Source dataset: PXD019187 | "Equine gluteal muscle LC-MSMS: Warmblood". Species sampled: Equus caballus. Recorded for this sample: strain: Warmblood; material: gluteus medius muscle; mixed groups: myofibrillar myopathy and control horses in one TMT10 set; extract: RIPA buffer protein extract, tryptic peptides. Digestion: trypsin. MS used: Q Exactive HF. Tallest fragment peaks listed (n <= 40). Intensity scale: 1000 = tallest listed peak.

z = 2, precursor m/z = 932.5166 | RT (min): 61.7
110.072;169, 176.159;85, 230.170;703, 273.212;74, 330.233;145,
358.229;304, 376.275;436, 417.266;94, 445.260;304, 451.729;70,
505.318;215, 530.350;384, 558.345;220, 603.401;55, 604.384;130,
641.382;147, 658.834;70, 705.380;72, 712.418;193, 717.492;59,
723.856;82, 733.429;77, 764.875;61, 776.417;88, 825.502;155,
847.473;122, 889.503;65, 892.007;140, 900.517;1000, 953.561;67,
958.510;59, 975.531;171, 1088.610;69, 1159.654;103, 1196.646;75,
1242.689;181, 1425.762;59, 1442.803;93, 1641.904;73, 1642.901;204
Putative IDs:
- [TMT6plex]-QSIM[Oxidation]AIQNEVEK[TMT6plex] | 0.99
Modified residues: a TMT 6/10/11-plex tag on the N-terminus, oxidation on M4 and a TMT 6/10/11-plex tag on K12
Elemental formula: C74[13C]8H140N18[15N]2O26S
Calculated mass: 1863.0177 Da
Bonds covered: 11 of 11
From protein: F-actin cross-linking protein (ACTN2, F6R1M6)
Location: 573-584
Organism: Equus caballus
Measured neutral mass: 1863.019 Da
Stretches of unproven order: none
Interpreted peaks: 376.275 [y1], 505.318 [y2], 604.384 [y3], 733.429 [y4], 847.473 [y5], 975.531 [y6], 1088.610 [y7], 1159.654 [y8], 358.229 [b1], 445.260 [b2], 558.345 [b3], 705.380 [b4], 776.417 [b5], 889.503 [b6], 958.510 [y6-NH3], 1242.689 [y9-CH4SO], 1442.803 [y11-CH4SO], 641.382 [b4-CH4SO], 712.418 [b5-CH4SO], 825.502 [b6-CH4SO], 953.561 [b7-CH4SO], 1196.646 [b9-CH4SO], 330.233 [a1], 417.266 [a2], 530.350 [a3], 900.517 [precursor-CH4SO^2], 230.170 [whole tag]